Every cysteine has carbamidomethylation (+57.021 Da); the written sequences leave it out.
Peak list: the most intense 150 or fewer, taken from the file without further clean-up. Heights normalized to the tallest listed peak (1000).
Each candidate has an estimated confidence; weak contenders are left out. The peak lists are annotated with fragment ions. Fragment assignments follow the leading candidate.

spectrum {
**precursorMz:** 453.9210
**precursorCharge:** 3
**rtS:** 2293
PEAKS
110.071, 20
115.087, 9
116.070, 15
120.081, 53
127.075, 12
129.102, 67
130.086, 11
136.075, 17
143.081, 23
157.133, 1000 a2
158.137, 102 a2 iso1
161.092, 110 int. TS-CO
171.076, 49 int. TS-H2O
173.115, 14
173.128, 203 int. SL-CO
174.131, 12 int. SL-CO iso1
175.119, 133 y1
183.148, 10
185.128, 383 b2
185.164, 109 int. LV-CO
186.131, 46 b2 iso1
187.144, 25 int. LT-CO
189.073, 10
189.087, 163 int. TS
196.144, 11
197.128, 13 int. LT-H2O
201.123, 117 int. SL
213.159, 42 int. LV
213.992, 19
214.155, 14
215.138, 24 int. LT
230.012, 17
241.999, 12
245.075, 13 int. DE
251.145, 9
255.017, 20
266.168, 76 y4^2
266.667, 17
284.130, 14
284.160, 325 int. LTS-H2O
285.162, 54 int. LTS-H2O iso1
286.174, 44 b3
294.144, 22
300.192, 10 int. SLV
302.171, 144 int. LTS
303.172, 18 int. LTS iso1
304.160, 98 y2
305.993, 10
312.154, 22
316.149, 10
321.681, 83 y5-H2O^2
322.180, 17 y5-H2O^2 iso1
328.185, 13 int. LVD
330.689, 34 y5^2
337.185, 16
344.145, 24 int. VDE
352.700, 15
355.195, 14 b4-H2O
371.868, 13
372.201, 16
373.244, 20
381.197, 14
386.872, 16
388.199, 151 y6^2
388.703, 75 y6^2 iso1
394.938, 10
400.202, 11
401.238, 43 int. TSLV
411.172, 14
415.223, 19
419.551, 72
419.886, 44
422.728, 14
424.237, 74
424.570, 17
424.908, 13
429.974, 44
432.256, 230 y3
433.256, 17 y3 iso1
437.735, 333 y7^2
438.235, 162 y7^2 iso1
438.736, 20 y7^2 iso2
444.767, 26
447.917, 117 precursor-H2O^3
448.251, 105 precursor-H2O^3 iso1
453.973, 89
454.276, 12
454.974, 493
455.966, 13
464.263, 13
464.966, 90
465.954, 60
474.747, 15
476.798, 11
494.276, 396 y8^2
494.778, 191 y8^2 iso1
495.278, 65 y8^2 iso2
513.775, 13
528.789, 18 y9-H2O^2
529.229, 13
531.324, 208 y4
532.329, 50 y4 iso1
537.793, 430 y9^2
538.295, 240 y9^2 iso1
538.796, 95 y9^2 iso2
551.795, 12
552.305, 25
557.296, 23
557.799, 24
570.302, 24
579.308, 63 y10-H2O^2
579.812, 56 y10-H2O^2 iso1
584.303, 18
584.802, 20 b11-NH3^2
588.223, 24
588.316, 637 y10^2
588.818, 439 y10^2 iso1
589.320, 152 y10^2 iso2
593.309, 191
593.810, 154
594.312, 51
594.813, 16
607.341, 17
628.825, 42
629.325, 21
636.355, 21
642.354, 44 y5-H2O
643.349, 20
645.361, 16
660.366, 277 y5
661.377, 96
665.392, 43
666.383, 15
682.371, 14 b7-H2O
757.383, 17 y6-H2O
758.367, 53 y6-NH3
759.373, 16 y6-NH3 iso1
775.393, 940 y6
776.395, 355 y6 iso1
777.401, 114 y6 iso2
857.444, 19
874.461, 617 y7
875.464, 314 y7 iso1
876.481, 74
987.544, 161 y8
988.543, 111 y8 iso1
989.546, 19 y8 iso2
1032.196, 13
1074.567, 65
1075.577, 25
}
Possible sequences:
1) ALTSLVDEVKQ[+0.9840]R - 99%
Mods: deamidation on Q11; Elemental formula: C58H102N16O21; Precursor mass error: +0.5 ppm; Taxon: Homo sapiens; Precursor neutral mass: 1358.741 Da; Order not shown by the fragments: A1-L2

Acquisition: Source organism: Homo sapiens. The peptides come from proteins digested with trypsin. Precursor fragmentation: HCD.